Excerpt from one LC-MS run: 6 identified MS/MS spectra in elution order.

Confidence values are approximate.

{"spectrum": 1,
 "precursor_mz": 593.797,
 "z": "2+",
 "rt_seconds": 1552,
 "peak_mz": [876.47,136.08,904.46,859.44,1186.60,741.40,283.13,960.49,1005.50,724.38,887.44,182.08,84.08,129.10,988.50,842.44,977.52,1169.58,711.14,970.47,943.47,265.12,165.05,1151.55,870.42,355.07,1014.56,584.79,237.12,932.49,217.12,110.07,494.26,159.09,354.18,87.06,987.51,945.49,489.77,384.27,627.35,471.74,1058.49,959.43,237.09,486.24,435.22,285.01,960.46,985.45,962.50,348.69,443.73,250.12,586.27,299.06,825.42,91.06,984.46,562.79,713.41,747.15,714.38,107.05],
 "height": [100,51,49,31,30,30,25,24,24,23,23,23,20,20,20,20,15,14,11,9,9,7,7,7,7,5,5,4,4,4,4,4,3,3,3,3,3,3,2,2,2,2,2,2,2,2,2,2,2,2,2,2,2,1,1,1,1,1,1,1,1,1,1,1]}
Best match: KVRENNYTY 99%
Mods: none
Bonds covered: 7 of 8
Species: Homo sapiens
Neutral mass: 1185.579 Da
Stretches of unproven order: E4-N5
Ion assignments:
K-NH3 immonium	84.08
N immonium	87.06
Y immonium	136.08
y1	182.08
y2-H2O	265.12
y2	283.13
b3	384.27
b7-H2O^2	443.73
b8-H2O^2	494.26
parent-H2O^2	584.79
b5	627.35
a6	713.41
b6-NH3	724.38
b6	741.40
a7	876.47
b7-NH3	887.44
b7	904.46
y7	959.43
a8	977.52
b8-H2O	987.51
b8-NH3	988.50
b8	1005.50
y8	1058.49

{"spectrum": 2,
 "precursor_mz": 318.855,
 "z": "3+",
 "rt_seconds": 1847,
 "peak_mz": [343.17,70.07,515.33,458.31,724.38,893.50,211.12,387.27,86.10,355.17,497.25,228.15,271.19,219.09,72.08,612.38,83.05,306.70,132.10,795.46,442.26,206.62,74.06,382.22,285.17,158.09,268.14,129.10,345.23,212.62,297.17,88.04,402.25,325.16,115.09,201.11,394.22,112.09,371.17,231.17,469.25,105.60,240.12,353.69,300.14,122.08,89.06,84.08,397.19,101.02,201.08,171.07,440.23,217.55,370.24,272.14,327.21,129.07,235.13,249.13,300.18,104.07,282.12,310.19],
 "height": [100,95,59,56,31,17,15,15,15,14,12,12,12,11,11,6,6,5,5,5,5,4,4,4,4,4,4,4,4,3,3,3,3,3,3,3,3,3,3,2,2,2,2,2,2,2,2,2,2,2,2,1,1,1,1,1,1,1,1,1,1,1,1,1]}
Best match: ARDPGARVL 99%
Mods: none
Bonds covered: 8 of 8
Species: Homo sapiens
Neutral mass: 953.543 Da
Stretches of unproven order: none
Ion assignments:
P immonium	70.07
V immonium	72.08
L/I immonium	86.10
D immonium	88.04
R-NH3 immonium	112.09
internal-GA	129.07
y1	132.10
b2-NH3	211.12
b2	228.15
y2	231.17
b5-H2O^2	240.12
b5^2	249.13
internal-RD	272.14
internal-GAR	285.17
y6^2	306.70
b3-H2O	325.16
internal-ARV	327.21
b3	343.17
b7-H2O^2	353.69
y3-NH3	370.24
internal-PGAR	382.22
y3	387.27
b4	440.23
y8^2	442.26
y4	458.31
a5	469.25
b5	497.25
y5	515.33
y6	612.38
b7	724.38

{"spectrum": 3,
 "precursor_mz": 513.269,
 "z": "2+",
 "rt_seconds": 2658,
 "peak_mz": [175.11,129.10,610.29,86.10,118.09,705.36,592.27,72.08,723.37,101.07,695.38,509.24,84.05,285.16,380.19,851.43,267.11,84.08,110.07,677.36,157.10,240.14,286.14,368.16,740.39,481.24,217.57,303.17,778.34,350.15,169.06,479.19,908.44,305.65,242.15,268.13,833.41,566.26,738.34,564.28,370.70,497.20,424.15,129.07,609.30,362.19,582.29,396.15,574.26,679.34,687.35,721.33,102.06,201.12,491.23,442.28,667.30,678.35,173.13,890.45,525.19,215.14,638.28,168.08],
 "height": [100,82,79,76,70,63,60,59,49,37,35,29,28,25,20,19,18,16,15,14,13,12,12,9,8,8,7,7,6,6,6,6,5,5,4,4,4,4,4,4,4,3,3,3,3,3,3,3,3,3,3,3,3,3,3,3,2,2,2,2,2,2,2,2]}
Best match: LEHETIQGV 99%
Mods: none
Bonds covered: 6 of 8
Species: Homo sapiens
Neutral mass: 1024.523 Da
Stretches of unproven order: L1-H3
Ion assignments:
V immonium	72.08
E-H2O immonium	84.05
L/I immonium	86.10
Q immonium	101.07
E immonium	102.06
H immonium	110.07
y1	118.09
y2-H2O	157.10
y2	175.11
a2	215.14
internal-IQ	242.15
internal-EH	267.11
y3-H2O	285.16
y3-NH3	286.14
y3	303.17
b5^2	305.65
internal-HET-H2O	350.15
b6^2	362.19
internal-HET	368.16
b3	380.19
internal-EHE	396.15
a4	481.24
b4-H2O	491.23
internal-EHET	497.20
b4	509.24
a5	582.29
b5-H2O	592.27
b5	610.29
a6	695.38
b6-H2O	705.36
b6	723.37
b7-H2O	833.41
b7	851.43
b8-H2O	890.45
b8	908.44

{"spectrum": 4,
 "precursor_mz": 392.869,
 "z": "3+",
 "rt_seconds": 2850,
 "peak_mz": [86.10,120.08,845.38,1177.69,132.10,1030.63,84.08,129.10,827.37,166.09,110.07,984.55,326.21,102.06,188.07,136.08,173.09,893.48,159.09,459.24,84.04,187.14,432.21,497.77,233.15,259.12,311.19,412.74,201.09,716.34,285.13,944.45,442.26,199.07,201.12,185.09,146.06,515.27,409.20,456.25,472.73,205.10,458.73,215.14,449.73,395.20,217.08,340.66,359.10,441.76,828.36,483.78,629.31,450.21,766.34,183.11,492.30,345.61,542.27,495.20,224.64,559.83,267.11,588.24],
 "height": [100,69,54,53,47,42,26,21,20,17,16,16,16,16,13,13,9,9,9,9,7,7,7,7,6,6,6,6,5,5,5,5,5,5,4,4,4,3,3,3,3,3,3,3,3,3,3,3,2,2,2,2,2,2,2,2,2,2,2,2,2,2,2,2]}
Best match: KEHFSSEVTI 99%
Mods: none
Bonds covered: 7 of 9
Species: Homo sapiens
Neutral mass: 1175.585 Da
Stretches of unproven order: K1-H3
Ion assignments:
E-H2O immonium	84.04
K-NH3 immonium	84.08
L/I immonium	86.10
E immonium	102.06
H immonium	110.07
F immonium	120.08
y1	132.10
internal-VT-H2O	183.11
internal-SE-H2O	199.07
internal-VT	201.12
y2-H2O	215.14
internal-SE	217.08
y2	233.15
internal-EH	267.11
internal-HF	285.13
b3	395.20
b8^2	472.73
b4	542.27
b5	629.31
b6	716.34
b7-H2O	827.37
b7	845.38
b8	944.45

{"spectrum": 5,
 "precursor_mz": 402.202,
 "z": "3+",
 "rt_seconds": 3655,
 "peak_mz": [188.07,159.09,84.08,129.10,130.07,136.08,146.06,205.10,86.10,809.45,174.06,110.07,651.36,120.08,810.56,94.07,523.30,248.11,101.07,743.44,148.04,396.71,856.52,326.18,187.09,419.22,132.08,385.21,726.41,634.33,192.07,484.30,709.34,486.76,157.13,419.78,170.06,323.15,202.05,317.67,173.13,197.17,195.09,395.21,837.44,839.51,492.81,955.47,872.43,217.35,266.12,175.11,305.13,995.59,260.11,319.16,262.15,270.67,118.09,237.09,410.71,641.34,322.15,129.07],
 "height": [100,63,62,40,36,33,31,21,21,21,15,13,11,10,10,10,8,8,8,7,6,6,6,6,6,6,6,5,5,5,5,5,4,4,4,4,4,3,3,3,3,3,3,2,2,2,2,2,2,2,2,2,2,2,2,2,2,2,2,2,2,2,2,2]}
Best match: KSIGHQWYW 98%
Mods: none
Bonds covered: 4 of 8
Species: Homo sapiens
Neutral mass: 1203.584 Da
Stretches of unproven order: K1-H5
Ion assignments:
K-NH3 immonium	84.08
L/I immonium	86.10
Q immonium	101.07
H immonium	110.07
Y immonium	136.08
W immonium	159.09
y1-H2O	187.09
y1	205.10
b5^2	262.15
b6-NH3^2	317.67
internal-GHQ	323.15
b6^2	326.18
internal-SIGH	395.21
b7-NH3^2	410.71
b7^2	419.22
b5	523.30
b6-NH3	634.33
b6	651.36
a7	809.45
b7	837.44

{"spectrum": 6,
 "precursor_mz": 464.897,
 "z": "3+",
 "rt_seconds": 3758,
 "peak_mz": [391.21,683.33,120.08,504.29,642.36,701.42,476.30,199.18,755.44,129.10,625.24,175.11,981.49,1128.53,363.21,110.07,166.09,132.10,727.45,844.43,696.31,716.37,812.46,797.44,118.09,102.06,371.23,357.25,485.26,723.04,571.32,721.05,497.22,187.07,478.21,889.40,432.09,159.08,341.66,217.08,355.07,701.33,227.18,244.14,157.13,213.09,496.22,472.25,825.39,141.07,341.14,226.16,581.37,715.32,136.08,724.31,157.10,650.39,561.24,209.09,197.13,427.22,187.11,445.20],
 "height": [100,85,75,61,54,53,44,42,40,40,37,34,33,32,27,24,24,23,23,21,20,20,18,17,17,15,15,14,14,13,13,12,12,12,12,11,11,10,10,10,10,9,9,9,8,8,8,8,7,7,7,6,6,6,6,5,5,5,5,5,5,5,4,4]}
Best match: RSFIPDQHM(ox)VF 99%
Mods: oxidation on M9
Bonds covered: 8 of 10
Species: Homo sapiens
Neutral mass: 1391.669 Da
Stretches of unproven order: R1-S2, P5-D6
Ion assignments:
H immonium	110.07
F immonium	120.08
y1	166.09
b2	244.14
internal-PDQ	341.14
a3	363.21
b3	391.21
y7^2	445.20
a4	476.30
internal-PDQH	478.21
b4	504.29
internal-PDQHM(ox)	625.24
b6	716.37
internal-PDQHM(ox)V	724.31
y7-CH4SO	825.39
b7	844.43
y7	889.40
b8	981.49
b9	1128.53

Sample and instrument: This sample is of Homo sapiens origin. Sample details: extract: MHC class I immunoprecipitated peptides. No protease was used to prepare these peptides. Instrument of acquisition: orbitrap.